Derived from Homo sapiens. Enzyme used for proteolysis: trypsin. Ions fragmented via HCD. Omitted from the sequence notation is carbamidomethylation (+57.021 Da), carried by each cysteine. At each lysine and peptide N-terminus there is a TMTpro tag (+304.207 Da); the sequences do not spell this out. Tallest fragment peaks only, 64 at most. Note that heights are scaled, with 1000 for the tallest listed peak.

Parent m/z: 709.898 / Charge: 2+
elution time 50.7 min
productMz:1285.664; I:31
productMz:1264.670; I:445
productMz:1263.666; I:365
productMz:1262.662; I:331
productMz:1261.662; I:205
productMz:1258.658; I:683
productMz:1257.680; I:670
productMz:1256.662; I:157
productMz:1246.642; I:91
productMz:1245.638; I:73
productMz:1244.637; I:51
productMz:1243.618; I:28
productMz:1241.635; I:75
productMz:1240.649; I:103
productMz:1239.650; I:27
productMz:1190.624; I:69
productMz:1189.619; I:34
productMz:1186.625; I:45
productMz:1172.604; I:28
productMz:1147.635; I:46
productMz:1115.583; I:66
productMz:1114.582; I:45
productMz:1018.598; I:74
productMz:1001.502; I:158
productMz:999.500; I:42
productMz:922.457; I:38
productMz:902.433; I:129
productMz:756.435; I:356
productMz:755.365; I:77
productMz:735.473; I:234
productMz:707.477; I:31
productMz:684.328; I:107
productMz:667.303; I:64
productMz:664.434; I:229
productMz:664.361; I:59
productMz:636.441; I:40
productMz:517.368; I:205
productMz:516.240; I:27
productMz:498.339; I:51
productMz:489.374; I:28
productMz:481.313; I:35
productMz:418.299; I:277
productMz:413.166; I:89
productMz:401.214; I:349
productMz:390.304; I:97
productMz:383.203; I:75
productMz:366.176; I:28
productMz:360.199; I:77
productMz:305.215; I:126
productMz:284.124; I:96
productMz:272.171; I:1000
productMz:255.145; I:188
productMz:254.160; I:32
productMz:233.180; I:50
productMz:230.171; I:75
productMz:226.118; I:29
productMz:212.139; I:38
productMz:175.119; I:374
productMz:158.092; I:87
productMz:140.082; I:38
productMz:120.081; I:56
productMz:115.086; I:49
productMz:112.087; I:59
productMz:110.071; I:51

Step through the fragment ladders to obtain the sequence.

A neutral mass of 1417.781 Da follows from the precursor at m/z 709.898 with charge 2+.

y ladder, starting at 19.018 for water plus a proton, read from the C-terminus:
y1 175.119: +156.101 = R
y2 272.171: +97.052 = P
y3 401.214: +129.043 = E
y4 516.240: +115.026 = D
y6 684.328: +168.088 = maybe A + P; order not shown
y7 755.365: +71.037 = A
y8 902.433: +147.068 = F
y9 1001.502: +99.069 = V
Taking the last y ion from MH+ leaves 417.29 = L/I with the terminal +304.21

Beginning at a proton (1.007), read the b ions from the N-terminus:
b1 418.299: +417.292 = L/I with the terminal +304.21
b2 517.368: +99.069 = V
b3 664.434: +147.066 = F
b4 735.473: +71.039 = A
b 1018.598: +283.125 = maybe P + W; order not shown
b 1147.635: +129.037 = E
Interval from the last b ion to the full peptide (MH+ less H2O): 253.14 = maybe P + R; order not shown

Partial sequence: LVFA{168.088}DEPR. Each L may be isoleucine.

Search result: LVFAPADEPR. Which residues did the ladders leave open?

- PA: calculated 168.090, observed 168.088
Calculated mass 1417.789 Da; observed 1417.781 Da.

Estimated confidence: 0.90
Labelled peaks: 112.087 is imm(R-NH3), 120.081 is imm(F), 158.092 is y1-NH3, 175.119 is y1, 254.160 is y2-H2O, 255.145 is y2-NH3, 272.171 is y2, 284.124 is PAD internal, 305.215 is whole tag, 383.203 is y3-H2O, 390.304 is a1, 401.214 is y3, 413.166 is PADE internal, 418.299 is b1, 489.374 is a2, 516.240 is y4, 517.368 is b2, 636.441 is a3, 664.434 is b3, 667.303 is y6-NH3, 684.328 is y6, 707.477 is a4, 735.473 is b4, 755.365 is y7, 902.433 is y8, 1001.502 is y9, 1018.598 is b7, 1147.635 is b8